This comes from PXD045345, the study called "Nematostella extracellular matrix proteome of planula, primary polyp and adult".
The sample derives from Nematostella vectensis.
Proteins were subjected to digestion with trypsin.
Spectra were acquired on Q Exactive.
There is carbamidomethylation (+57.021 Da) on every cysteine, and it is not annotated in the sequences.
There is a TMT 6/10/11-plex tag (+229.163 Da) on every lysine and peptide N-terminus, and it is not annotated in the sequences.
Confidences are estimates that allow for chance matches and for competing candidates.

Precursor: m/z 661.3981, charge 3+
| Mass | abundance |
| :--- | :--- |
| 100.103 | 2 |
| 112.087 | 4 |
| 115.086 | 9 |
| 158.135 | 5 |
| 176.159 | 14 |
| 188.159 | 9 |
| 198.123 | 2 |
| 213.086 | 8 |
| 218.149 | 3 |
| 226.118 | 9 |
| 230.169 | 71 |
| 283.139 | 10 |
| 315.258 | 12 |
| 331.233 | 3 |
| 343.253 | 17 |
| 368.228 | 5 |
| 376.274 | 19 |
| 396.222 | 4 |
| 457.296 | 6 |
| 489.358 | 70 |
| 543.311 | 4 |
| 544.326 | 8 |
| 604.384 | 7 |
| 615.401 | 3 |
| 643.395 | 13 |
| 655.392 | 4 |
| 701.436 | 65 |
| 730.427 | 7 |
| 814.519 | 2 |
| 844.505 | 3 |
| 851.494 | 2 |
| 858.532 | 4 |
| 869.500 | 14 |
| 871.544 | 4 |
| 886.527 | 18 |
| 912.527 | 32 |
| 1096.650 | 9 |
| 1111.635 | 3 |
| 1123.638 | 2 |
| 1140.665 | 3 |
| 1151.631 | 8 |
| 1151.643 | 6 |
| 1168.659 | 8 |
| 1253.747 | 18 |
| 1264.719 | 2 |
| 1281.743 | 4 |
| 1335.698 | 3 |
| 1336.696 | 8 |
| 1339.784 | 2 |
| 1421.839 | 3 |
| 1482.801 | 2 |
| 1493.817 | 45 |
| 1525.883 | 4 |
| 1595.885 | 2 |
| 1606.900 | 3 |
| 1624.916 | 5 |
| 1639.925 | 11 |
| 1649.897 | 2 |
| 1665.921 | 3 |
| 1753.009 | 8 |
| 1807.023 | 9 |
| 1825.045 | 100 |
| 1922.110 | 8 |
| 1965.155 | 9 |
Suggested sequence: LNSVSRPQGIPDLK
Certainty: 99%
Other contenders: nothing close
Chemical formula: C82[13C]8H154N22[15N]2O25
Precursor error: -0.1 ppm
Explained intensity: 65%
Bonds covered: 12 of 13
Source protein: VWFA domain-containing protein (NEMVEDRAFT_v1g207953, A7S7E3)
Location: 2649-2662
Organism: Nematostella vectensis
Order not shown by the fragments: P7-Q8
Matched peaks:
376.27: y1+
489.36: y2+
604.38: y3+
701.44: y4+
814.52: y5+
871.54: y6+
1096.65: y8+
1339.78: y10+
1525.88: y12+
1639.93: y13+
343.25: b1+
457.30: b2+
544.33: b3+
643.40: b4+
730.43: b5+
886.53: b6+
1111.64: b8+
1168.66: b9+
1281.74: b10+
1493.82: b12+
1606.90: b13+
869.50: b6-NH3+
1264.72: b10-NH3+
315.26: a1+
615.40: a4+
858.53: a6+
1140.67: a9+
1253.75: a10+
655.39: p-H2O+++
198.12: internal PQ-CO
213.09: internal PD
226.12: internal PQ
283.14: internal PQG
396.22: internal PQGI
112.09: R-NH3 immonium
230.17: whole tag